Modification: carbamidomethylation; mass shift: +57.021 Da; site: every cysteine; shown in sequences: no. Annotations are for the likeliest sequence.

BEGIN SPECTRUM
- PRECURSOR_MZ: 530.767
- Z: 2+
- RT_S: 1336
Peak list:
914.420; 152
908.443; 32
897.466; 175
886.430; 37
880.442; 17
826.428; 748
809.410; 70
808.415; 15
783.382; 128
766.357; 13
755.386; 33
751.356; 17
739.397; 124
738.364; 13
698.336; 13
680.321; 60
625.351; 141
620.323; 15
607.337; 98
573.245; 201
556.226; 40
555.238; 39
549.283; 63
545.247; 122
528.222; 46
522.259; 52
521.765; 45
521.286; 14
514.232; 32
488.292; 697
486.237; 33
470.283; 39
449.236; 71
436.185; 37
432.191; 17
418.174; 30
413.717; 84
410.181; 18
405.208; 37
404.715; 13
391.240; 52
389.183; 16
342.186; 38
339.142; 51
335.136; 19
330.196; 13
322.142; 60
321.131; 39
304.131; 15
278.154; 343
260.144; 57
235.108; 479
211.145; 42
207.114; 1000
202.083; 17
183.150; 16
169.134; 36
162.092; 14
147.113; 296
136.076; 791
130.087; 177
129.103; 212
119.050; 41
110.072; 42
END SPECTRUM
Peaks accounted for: {"147.113": "y1 +K", "278.154": "y2 +M", "391.240": "y3 +I", "488.292": "y4 +P", "625.351": "y5 +H", "739.397": "y6 +N", "826.428": "y7 +S", "413.717": "y7++", "897.466": "y8 +A", "449.236": "y8++", "235.108": "b2 +YA", "322.142": "b3 +S", "436.185": "b4 +N", "573.245": "b5 +H", "783.382": "b7 +PI", "914.420": "b8 +M", "129.103": "y1-H2O", "130.087": "y1-NH3", "260.144": "y2-H2O", "470.283": "y4-H2O", "808.415": "y7-H2O", "404.715": "y7-H2O++", "405.208": "y7-NH3++", "880.442": "y8-NH3", "304.131": "b3-H2O", "418.174": "b4-H2O", "555.238": "b5-H2O", "766.357": "b7-NH3", "207.114": "a2", "545.247": "a5", "755.386": "a7", "886.430": "a8", "521.765": "precursor-H2O++", "522.259": "precursor-NH3++", "183.150": "internal-PI-CO", "202.083": "internal-SN", "211.145": "internal-PI", "321.131": "internal-SNH-H2O", "339.142": "internal-SNH", "342.186": "internal-PIM", "410.181": "internal-ASNH", "110.072": "H immonium", "136.076": "Y immonium"}
Peptide: YASNHPIMK
Match probability: 0.99
Modified residues: none
Chemical formula: C47H73N13O13S
Share of listed intensity explained: 91%
Backbone bonds with an ion: 8 of 8
Protein: Carboxypeptidase D (CPD, O75976)
Protein's organism: Homo sapiens
Measured neutral mass: 1059.519 Da
Order not fixed by the main ion series: none

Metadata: The sample is from Homo sapiens. Fragmentation mode: HCD.